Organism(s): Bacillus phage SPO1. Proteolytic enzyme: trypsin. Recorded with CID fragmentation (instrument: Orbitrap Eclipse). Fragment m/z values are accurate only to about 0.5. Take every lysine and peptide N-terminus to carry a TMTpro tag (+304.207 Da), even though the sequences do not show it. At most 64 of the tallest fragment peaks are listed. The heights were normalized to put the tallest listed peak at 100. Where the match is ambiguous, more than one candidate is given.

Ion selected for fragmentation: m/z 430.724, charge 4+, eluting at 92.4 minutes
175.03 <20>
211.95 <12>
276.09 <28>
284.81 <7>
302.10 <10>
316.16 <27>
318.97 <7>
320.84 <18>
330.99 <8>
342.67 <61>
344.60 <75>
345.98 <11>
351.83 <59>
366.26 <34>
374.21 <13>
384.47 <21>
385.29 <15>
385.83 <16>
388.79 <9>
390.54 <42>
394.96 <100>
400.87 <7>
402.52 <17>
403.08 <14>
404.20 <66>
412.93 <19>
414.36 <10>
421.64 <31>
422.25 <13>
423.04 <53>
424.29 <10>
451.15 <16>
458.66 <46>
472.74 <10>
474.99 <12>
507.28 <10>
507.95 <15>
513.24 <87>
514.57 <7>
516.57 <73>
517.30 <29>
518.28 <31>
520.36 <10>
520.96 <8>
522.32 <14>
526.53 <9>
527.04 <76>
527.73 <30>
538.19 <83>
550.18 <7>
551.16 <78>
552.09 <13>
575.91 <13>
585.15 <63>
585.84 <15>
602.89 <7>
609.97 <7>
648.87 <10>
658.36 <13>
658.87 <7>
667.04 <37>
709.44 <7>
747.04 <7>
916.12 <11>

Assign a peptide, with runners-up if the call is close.
VFHLDHEDFTR
Est. probability: 99%
Next best: n/a

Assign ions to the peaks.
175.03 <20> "y1"
211.95 <12> "unassigned"
276.09 <28> "y2"
284.81 <7> "unassigned"
302.10 <10> "unassigned"
316.16 <27> "unassigned"
318.97 <7> "unassigned"
320.84 <18> "unassigned"
330.99 <8> "unassigned"
342.67 <61> "unassigned"
344.60 <75> "b3^2"
345.98 <11> "unassigned"
351.83 <59> "b6^3"
366.26 <34> "unassigned"
374.21 <13> "unassigned"
384.47 <21> "unassigned"
385.29 <15> "unassigned"
385.83 <16> "unassigned"
388.79 <9> "unassigned"
390.54 <42> "y9^3"
394.96 <100> "b7^3"
400.87 <7> "unassigned"
402.52 <17> "y6^2"
403.08 <14> "unassigned"
404.20 <66> "b1"
412.93 <19> "unassigned"
414.36 <10> "unassigned"
421.64 <31> "unassigned"
422.25 <13> "unassigned"
423.04 <53> "y3"
424.29 <10> "unassigned"
451.15 <16> "y7-H2O^2"
458.66 <46> "b5^2"
472.74 <10> "unassigned"
474.99 <12> "unassigned"
507.28 <10> "unassigned"
507.95 <15> "unassigned"
513.24 <87> "unassigned"
514.57 <7> "unassigned"
516.57 <73> "y8^2"
517.30 <29> "unassigned"
518.28 <31> "b6-H2O^2"
520.36 <10> "unassigned"
520.96 <8> "unassigned"
522.32 <14> "unassigned"
526.53 <9> "unassigned"
527.04 <76> "b6^2"
527.73 <30> "unassigned"
538.19 <83> "y4"
550.18 <7> "unassigned"
551.16 <78> "b2"
552.09 <13> "b2 isotope"
575.91 <13> "unassigned"
585.15 <63> "y9^2"
585.84 <15> "unassigned"
602.89 <7> "unassigned"
609.97 <7> "unassigned"
648.87 <10> "unassigned"
658.36 <13> "unassigned"
658.87 <7> "y10^2"
667.04 <37> "unassigned"
709.44 <7> "unassigned"
747.04 <7> "unassigned"
916.12 <11> "unassigned"